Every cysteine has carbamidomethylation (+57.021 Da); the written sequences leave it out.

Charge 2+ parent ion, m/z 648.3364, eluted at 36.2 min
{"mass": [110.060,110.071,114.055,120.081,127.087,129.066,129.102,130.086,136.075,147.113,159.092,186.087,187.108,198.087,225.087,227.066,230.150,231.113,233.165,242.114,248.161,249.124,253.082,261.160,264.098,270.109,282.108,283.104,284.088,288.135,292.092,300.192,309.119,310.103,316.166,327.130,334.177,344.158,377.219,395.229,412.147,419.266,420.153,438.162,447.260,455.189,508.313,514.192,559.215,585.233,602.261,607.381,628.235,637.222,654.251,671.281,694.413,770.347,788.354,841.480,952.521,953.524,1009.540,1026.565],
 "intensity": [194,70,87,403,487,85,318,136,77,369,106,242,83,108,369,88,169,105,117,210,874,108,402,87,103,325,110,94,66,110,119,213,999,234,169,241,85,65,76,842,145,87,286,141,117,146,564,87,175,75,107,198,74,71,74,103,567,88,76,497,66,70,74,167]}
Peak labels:
imm. F 120.081
a(1) 127.087
y(1)-H2O 129.102
y(1)-NH3 130.086
y(1) 147.113
GQ internal 186.087
SV internal 187.108
y(2)-H2O 230.150
FT-H2O internal 231.113
LF-CO internal 233.165
a(2) 242.114
y(2) 248.161
FT internal 249.124
b(2)-NH3 253.082
LF internal 261.160
b(2) 270.109
SVL internal 300.192
b(3)-H2O 309.119
b(3)-NH3 310.103
FSV-H2O internal 316.166
b(3) 327.130
FSV internal 334.177
y(3)-H2O 377.219
y(3) 395.229
b(4)-NH3 438.162
FSVL internal 447.260
b(4) 455.189
y(4) 508.313
b(5)-NH3 585.233
b(5) 602.261
y(5) 607.381
b(6)-H2O 671.281
y(6) 694.413
b(7)-H2O 770.347
b(7) 788.354
y(7) 841.480
y(8)-NH3 952.521
y(8)-NH3 iso1 953.524
y(9)-NH3 1009.540
y(9) 1026.565
Best match: (+26)-QDGQFSVLFTK (low, 50%); alternatively something unlisted (low, 50%)
Precursor neutral mass: 1294.658 Da

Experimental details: The sample comes from Homo sapiens. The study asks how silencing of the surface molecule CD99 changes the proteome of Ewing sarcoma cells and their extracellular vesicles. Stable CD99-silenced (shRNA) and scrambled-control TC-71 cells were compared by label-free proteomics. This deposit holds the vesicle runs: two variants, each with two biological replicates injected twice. Sample details: strain: TC-71; material: extracellular vesicles from cell culture medium; health: Ewing sarcoma; medium: IMDM with 10% vesicle-depleted fetal bovine serum; time: 24 h conditioning; extract: RIPA lysate, tryptic digest. Enzyme used for proteolysis: trypsin. The measurements were made on Q Exactive.